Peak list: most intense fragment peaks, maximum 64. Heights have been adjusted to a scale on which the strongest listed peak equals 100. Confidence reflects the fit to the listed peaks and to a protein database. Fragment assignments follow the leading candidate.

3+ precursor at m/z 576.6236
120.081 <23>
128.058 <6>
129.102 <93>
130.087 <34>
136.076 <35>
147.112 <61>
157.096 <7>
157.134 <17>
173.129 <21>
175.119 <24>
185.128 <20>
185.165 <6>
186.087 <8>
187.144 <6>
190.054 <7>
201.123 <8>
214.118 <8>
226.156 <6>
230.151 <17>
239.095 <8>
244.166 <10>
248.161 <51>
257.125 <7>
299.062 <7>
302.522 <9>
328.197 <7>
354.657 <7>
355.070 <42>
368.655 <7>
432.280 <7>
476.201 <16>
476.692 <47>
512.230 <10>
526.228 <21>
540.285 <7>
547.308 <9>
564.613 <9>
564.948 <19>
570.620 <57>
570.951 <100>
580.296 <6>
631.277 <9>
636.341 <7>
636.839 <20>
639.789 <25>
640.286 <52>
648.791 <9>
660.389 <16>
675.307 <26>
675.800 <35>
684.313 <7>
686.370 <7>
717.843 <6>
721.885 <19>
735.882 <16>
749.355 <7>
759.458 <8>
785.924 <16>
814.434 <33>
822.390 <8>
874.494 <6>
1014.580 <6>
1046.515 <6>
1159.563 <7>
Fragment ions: 147.11 = y1 +K, 248.16 = y2 +T, 432.28 = y4 +AI, 547.31 = y5 +D, 660.39 = y6 +L, 759.46 = y7 +V, 874.49 = y8 +D, 735.88 = y13^2+, 648.79 = b11^2+, 684.31 = b12^2+ +A, 129.10 = y1-18, 130.09 = y1-17, 230.15 = y2-18, 368.66 = b6-17^2+, 476.20 = b8-18^2+, 476.69 = b8-17^2+, 526.23 = b9-17^2+, 639.79 = b11-18^2+, 640.29 = b11-17^2+, 675.31 = b12-18^2+, 675.80 = b12-17^2+, 570.62 = p-18^3+, 570.95 = p-17^3+, 157.13 = internal AI-28, 185.13 = internal AI
Likeliest peptide: QESDRHTDVLDAITK (prob. 99%)
Mass error: +0.2 ppm | Explained intensity: 62% | Bonds covered: 9 of 14

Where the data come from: Proteins were proteolysed with trypsin. The mass spectrometer was Q Exactive HF.